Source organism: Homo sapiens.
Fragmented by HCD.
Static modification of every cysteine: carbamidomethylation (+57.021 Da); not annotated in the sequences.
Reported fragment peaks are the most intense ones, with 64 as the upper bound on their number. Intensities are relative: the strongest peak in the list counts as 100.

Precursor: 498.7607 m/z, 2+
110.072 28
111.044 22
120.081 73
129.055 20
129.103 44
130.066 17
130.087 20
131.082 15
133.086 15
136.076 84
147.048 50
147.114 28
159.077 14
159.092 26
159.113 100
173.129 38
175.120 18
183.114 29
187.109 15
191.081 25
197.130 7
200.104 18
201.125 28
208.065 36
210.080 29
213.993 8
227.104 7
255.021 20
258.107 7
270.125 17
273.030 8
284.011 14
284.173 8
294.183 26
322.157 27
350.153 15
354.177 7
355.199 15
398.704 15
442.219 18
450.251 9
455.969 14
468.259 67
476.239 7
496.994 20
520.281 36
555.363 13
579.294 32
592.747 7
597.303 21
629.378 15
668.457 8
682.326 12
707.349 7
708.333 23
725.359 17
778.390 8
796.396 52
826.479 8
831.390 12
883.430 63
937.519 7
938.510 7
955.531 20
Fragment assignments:
- 147.114: y1
- 284.173: y2
- 468.259: y4
- 597.303: y5
- 725.359: y6
- 796.396: y7
- 398.704: y7++
- 883.430: y8
- 442.219: y8++
- 201.125: b2
- 129.103: y1-H2O
- 130.087: y1-NH3
- 354.177: y3-NH3
- 450.251: y4-H2O
- 579.294: y5-H2O
- 707.349: y6-H2O
- 708.333: y6-NH3
- 778.390: y7-H2O
- 183.114: b2-H2O
- 173.129: a2
- 110.072: imm H
Candidate peptides:
1. LSAQEPSHK, 99%
Calculated monoisotopic mass: 995.5036 Da; Explained intensity: 38%; Cleavages seen: 7 of 8; Protein match: Protein phosphatase 1E (PPM1E, Q8WY54); Position in protein: 691-699; Observed mass: 995.507 Da; Order taken from the database: P6-S7